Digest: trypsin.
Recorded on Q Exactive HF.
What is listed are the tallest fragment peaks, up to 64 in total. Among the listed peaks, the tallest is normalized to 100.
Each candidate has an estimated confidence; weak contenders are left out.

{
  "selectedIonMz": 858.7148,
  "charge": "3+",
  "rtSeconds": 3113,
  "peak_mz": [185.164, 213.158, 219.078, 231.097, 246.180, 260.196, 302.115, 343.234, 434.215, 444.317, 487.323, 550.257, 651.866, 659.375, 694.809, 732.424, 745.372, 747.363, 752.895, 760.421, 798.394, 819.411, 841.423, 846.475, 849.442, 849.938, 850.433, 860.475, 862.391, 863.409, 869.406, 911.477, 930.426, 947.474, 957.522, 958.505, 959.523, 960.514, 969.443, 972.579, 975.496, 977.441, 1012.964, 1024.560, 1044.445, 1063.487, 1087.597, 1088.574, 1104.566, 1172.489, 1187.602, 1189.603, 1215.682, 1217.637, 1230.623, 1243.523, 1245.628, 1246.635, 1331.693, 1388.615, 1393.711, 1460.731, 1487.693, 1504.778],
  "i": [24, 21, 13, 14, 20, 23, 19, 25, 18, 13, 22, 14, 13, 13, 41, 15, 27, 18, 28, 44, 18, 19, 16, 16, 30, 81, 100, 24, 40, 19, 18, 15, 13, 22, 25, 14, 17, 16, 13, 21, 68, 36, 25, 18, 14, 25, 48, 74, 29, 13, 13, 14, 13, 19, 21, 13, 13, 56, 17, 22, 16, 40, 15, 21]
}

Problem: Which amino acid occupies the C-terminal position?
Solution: Lysine, written K.

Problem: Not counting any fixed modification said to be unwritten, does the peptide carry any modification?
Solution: No, none.

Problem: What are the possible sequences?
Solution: MSTETASEDDNFGTEQSHYAIIK [99%]

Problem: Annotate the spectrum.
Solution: 219.078: b2, 260.196: y2, 302.115: b3-H2O, 444.317: y4, 745.372: y13-H2O^2, 869.406: y15^2, 959.523: y8, 977.441: y17^2, 1012.964: y18^2, 1063.487: y19^2, 1088.574: y9, 1189.603: y10, 1246.635: y11, 1393.711: y12

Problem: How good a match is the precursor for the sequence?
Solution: A theoretical m/z of 858.7149 puts the error at -0.1 ppm.